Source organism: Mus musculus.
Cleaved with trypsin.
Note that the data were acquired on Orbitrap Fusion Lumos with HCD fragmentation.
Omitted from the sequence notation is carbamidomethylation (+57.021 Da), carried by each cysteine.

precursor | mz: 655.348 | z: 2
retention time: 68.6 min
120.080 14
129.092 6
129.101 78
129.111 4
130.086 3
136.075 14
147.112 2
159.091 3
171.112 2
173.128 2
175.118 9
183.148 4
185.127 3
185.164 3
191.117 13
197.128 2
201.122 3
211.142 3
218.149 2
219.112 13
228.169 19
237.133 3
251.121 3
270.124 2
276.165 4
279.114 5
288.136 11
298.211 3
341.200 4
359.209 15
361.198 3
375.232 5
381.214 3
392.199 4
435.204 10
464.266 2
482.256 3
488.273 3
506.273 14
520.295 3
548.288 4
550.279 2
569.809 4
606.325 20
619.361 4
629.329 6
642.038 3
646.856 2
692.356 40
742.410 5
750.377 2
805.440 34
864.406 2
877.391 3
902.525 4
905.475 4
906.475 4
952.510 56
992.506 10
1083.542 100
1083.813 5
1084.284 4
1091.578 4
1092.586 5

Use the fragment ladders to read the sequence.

Taking the precursor at m/z 655.348 with its charge of 2+, we get a neutral mass of 1308.681 Da.

y ions: C-terminus first, starting mass water plus a proton (19.018):
y1 147.112: +128.094 = K
y2 218.149: +71.037 = A
y3 381.214: +163.065 = Y
y4 482.256: +101.042 = T
y5 629.329: +147.073 = F
y6 742.410: +113.081 = L/I
y7 905.475: +163.065 = Y
y8 992.506: +87.031 = S
y9 1091.578: +99.072 = V
Last y ion to MH+: 218.11 = a gap (could be A + F, in either order)

Combined: [218.11 Da]VSYLFTYAK. These steps give only the mass of each gap. Mass does not tell L from I, so L stands for either.

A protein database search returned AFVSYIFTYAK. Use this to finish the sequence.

218.11 Da is AF, whose residues add up to 218.106.
Peptide mass: 1308.675 Da (calculated).

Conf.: 0.99
Ion assignments: 120.08 -> imm. F | 129.10 -> y1-H2O | 130.09 -> y1-NH3 | 136.08 -> imm. Y | 147.11 -> y1 | 191.12 -> a2 | 201.12 -> y2-NH3 | 218.15 -> y2 | 219.11 -> b2 | 381.21 -> y3 | 482.26 -> y4 | 629.33 -> y5 | 742.41 -> y6 | 905.48 -> y7 | 906.48 -> y7 isotope | 992.51 -> y8 | 1091.58 -> y9 | 1092.59 -> y9 isotope